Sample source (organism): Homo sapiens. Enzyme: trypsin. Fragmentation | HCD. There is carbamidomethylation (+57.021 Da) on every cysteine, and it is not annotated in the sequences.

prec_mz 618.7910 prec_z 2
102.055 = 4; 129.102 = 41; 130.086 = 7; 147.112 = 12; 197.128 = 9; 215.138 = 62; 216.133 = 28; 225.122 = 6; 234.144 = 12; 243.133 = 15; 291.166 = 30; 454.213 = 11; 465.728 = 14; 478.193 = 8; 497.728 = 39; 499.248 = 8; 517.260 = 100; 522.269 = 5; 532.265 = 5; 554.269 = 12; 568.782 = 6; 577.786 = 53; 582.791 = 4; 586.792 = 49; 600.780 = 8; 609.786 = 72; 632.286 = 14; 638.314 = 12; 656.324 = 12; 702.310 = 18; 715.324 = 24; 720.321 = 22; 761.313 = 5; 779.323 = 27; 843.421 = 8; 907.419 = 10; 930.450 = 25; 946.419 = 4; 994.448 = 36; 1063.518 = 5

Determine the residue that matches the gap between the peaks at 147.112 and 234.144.
The residue matching the gap of 87.032 is serine (S), residue mass 87.032.

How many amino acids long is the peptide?
11 residues in total.

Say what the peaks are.
102.055 = a_1, 129.102 = y_1-18, 130.086 = y_1-17, 147.112 = y_1, 215.138 = a_2, 216.133 = y_2-18, 225.122 = b_2-18, 234.144 = y_2, 243.133 = b_2, 291.166 = y_3, 454.213 = y_8^2, 465.728 = y_9-64^2, 478.193 = int. SKM(+15.99)D, 497.728 = y_9^2, 499.248 = y_5-18, 517.260 = y_5, 522.269 = y_10-64^2, 554.269 = y_10^2, 586.792 = precursor-64^2, 609.786 = precursor-18^2, 632.286 = y_6, 656.324 = b_6-64, 702.310 = b_6-18, 715.324 = y_7-64, 720.321 = b_6, 761.313 = y_7-18, 779.323 = y_7, 843.421 = y_8-64, 907.419 = y_8, 930.450 = y_9-64, 946.419 = b_8, 994.448 = y_9

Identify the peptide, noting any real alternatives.
ELSKM(+15.99)DPEGSK (confidence 0.99)

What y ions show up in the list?
y1, y2, y3, y5, y6, y7, y8, y9 and y10.

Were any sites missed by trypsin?
Yes; the enzyme missed 1, after K4.

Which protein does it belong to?
Glyoxalase domain-containing protein 4 (GLOD4, Q9HC38), residues 278 to 288.

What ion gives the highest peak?
You are looking at y_5 at m/z 517.260, which corresponds to the last 5 residues (PEGSK), charge 1+.